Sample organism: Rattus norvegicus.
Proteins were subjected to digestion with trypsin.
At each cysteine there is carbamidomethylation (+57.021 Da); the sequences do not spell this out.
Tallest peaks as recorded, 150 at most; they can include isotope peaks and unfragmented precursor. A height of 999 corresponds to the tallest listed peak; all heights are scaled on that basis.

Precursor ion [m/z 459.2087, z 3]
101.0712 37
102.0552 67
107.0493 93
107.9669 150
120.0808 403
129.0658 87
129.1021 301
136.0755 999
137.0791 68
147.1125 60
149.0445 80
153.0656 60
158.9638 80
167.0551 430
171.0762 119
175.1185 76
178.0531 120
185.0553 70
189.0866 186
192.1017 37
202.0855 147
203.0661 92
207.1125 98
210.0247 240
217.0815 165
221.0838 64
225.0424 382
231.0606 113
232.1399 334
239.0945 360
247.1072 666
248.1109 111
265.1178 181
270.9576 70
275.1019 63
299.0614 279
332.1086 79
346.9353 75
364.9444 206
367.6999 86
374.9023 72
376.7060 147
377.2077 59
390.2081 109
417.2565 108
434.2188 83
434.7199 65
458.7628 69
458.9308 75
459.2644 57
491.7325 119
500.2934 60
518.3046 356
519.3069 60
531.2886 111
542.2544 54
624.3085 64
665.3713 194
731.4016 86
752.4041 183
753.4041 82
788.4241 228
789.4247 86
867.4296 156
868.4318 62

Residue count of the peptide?
It has 11 residues.

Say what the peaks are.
{"102.0552": "a1", "120.0808": "imm. F", "129.1021": "y1-H2O", "136.0755": "imm. Y", "137.0791": "imm. Y iso1", "147.1125": "y1", "265.1178": "a2", "275.1019": "b2-H2O", "332.1086": "internal TDD", "367.6999": "y6-H2O²⁺", "376.7060": "y6²⁺", "377.2077": "y6²⁺ iso1", "417.2565": "y3", "434.2188": "y7²⁺", "434.7199": "y7²⁺ iso1", "491.7325": "y8²⁺", "500.2934": "y4-H2O", "518.3046": "y4", "519.3069": "y4 iso1", "542.2544": "y9²⁺", "665.3713": "y5", "752.4041": "y6", "753.4041": "y6 iso1", "867.4296": "y7", "868.4318": "y7 iso1"}

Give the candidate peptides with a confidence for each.
EYTDDSFTNRK
Assignment confidence: very strong